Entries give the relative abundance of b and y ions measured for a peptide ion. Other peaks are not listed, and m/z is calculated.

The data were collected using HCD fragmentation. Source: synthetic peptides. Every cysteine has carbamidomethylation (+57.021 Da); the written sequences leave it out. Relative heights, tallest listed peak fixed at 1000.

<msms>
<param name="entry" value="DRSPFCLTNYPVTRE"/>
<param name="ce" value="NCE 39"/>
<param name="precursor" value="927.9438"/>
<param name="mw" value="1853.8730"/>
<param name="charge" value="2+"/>
<moz>148.060 272.135 304.162 359.167 405.209 438.705 489.229 504.278 601.330 603.289 627.782 763.319 764.394 854.417 870.430 876.403 878.437 977.451 979.484 1091.494 1092.568 1252.599 1254.557 1399.667 1496.720</moz>
<height>167 744 163 359 170 85 89 49 690 222 79 247 313 136 1000 116 225 150 444 475 385 246 120 106 108</height>
<ion>"y1" "b2" "y2" "b3" "y3" "b7^2+" "b8^2+" "y4" "y5" "b5" "b10^2+" "b6" "y6" "b14^2+" "y14^2+" "b7" "y7" "b8" "y8" "b9" "y9" "y10" "b10" "y11" "y12"</ion>
</msms>

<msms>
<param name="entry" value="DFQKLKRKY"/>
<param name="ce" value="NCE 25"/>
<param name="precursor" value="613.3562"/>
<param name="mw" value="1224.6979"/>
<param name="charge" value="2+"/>
<moz>182.081 263.103 310.176 391.161 418.279 458.772 466.277 482.309 519.256 522.819 555.843 594.372 632.340 707.456 760.435 835.551 916.536 963.610</moz>
<height>25 61 74 82 29 20 131 187 37 1000 724 148 89 213 27 135 43 53</height>
<ion>"y1" "b2" "y2" "b3" "y6^2+" "b7^2+" "y3" "y7^2+" "b4" "b8^2+" "y8^2+" "y4" "b5" "y5" "b6" "y6" "b7" "y7"</ion>
</msms>

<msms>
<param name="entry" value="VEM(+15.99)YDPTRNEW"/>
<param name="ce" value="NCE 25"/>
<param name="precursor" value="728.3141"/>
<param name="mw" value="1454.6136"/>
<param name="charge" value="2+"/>
<moz>205.097 229.118 334.140 376.154 401.696 448.183 504.726 539.217 561.748 604.284 614.259 626.269 654.244 678.780 705.331 802.384 852.344 917.411 1008.445 1080.474 1122.488 1227.510 1251.531 1356.552</moz>
<height>142 196 19 337 9 40 8 56 31 62 196 201 235 77 47 1000 12 359 99 381 53 215 153 32</height>
<ion>"y1" "b2" "y2" "b3" "y6^2+" "y3" "b8^2+" "b4" "b9^2+" "y4" "y9^2+" "b10^2+" "b5" "y10^2+" "y5" "y6" "b7" "y7" "b8" "y8" "b9" "y9" "b10" "y10"</ion>
</msms>

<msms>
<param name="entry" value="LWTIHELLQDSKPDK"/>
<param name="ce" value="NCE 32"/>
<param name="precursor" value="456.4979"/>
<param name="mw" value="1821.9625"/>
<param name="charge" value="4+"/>
<moz>147.113 262.140 287.663 300.171 359.193 437.230 465.748 474.924 487.287 508.607 574.320 655.341 689.346 762.407 780.404 781.422 817.405 893.488 930.489 1043.573</moz>
<height>325 206 362 129 1000 302 98 62 61 97 207 408 355 102 182 92 231 99 74 62</height>
<ion>"y1" "y2" "y5^2+" "b2" "y3" "y11^3+" "y8^2+" "y12^3+" "y4" "y13^3+" "y5" "y11^2+" "y6" "y13^2+" "b6" "b13^2+" "y7" "b7" "y8" "y9"</ion>
</msms>

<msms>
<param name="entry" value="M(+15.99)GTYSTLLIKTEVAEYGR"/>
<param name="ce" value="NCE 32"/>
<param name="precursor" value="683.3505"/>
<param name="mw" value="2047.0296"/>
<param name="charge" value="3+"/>
<moz>175.119 205.064 306.112 395.204 524.246 526.772 583.314 595.283 639.856 694.352 696.398 746.922 790.438 823.394 871.970 922.494 924.442 951.004 1052.537 1165.621</moz>
<height>290 515 159 191 64 225 162 492 71 317 67 69 356 376 399 219 1000 95 539 199</height>
<ion>"y1" "b2" "b3" "y3" "y4" "y9^2+" "y10^2+" "y5" "y11^2+" "y6" "y12^2+" "y13^2+" "y14^2+" "y7" "y15^2+" "y16^2+" "y8" "y17^2+" "y9" "y10"</ion>
</msms>

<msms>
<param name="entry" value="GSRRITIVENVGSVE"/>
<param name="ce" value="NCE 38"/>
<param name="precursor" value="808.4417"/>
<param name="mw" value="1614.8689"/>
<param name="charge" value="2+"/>
<moz>148.060 247.129 301.162 392.743 442.277 457.263 506.799 563.820 613.354 641.865 671.395 685.381 734.915 1012.590 1126.633</moz>
<height>373 294 99 81 171 76 763 1000 174 442 907 607 215 79 108</height>
<ion>"y1" "y2" "b3" "b7^2+" "b8^2+" "b4" "b9^2+" "b10^2+" "b11^2+" "b12^2+" "b6" "b13^2+" "b14^2+" "b9" "b10"</ion>
</msms>

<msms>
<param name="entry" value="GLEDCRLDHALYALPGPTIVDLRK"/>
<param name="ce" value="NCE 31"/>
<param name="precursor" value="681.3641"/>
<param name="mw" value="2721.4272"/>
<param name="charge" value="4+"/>
<moz>147.113 171.113 282.180 300.155 303.214 315.700 372.242 415.182 416.298 471.293 499.803 531.325 548.330 548.746 584.264 604.872 630.393 640.806 698.354 722.338 743.477 757.856 808.434 814.398 844.525 891.436 941.578 959.425 990.486 998.599 1095.652 1167.521 1280.605 1627.790</moz>
<height>152 255 99 44 23 42 73 33 466 294 65 260 497 243 562 35 467 464 20 525 253 1000 56 391 182 167 121 84 33 164 186 30 26 50</height>
<ion>"y1" "b2" "y7^3+" "b3" "y2" "y5^2+" "y6^2+" "b4" "y3" "y8^2+" "y9^2+" "y4" "y10^2+" "b9^2+" "b10^2+" "y11^2+" "y5" "b11^2+" "b19^3+" "b12^2+" "y6" "b13^2+" "y21^3+" "b14^2+" "y7" "b16^2+" "y8" "b8" "b18^2+" "y9" "y10" "b10" "b11" "b14"</ion>
</msms>

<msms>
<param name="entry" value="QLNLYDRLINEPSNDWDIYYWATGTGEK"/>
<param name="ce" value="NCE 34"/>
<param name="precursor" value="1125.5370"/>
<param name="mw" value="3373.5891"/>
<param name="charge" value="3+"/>
<moz>147.113 242.150 276.155 333.177 356.193 434.225 469.277 491.246 592.294 663.331 849.410 903.468 1012.473 1016.552 1129.636 1175.537 1243.679 1288.621 1372.722 1403.648 1589.727</moz>
<height>108 304 81 322 277 326 66 735 1000 955 790 135 763 136 237 620 243 219 451 195 58</height>
<ion>"y1" "b2" "y2" "y3" "b3" "y4" "b4" "y5" "y6" "y7" "y8" "b7" "y9" "b8" "b9" "y10" "b10" "y11" "b11" "y12" "y13"</ion>
</msms>